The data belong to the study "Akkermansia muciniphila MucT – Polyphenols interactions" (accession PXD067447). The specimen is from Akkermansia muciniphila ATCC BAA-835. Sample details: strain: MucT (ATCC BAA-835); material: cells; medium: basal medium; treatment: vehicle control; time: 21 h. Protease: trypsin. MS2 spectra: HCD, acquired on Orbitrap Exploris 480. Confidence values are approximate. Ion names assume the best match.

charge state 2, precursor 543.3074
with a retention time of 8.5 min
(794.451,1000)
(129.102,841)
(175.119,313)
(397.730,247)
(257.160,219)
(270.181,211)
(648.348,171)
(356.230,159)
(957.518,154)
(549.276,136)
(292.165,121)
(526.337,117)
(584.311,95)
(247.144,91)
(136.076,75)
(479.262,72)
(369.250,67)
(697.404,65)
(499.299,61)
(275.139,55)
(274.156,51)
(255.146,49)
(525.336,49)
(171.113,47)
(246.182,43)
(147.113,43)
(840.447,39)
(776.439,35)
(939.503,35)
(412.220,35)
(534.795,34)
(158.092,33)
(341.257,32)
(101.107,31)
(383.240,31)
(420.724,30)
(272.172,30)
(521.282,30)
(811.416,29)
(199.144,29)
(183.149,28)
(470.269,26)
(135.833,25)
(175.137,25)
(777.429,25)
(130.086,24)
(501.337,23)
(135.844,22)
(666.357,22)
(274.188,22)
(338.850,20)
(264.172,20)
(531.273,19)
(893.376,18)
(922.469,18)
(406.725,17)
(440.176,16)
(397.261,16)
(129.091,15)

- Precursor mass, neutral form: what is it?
  Computed: 1084.600 Da. Method: (m/z − 1.00728) × 2.

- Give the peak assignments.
  147.113  y1 +K
246.182  y2 +V
383.240  y3 +H
470.269  y4 +S
584.311  y5 +N
697.404  y6 +I
794.451  y7 +P
397.730  y7^2+
957.518  y8 +Y
479.262  y8^2+
292.165  b2 +KY
840.447  b7
420.724  b7^2+
939.503  b8 +V
129.102  y1-H2O
130.086  y1-NH3
776.439  y7-H2O
777.429  y7-NH3
274.156  b2-H2O
275.139  b2-NH3
922.469  b8-NH3
101.107  a1
264.172  a2
534.795  parent-NH3^2+
412.220  internal PINS
549.276  internal PINSH
648.348  internal PINSHV
136.076  immonium Y

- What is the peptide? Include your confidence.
  KYPINSHVK - 0.99

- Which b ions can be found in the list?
  b2, b7 and b8.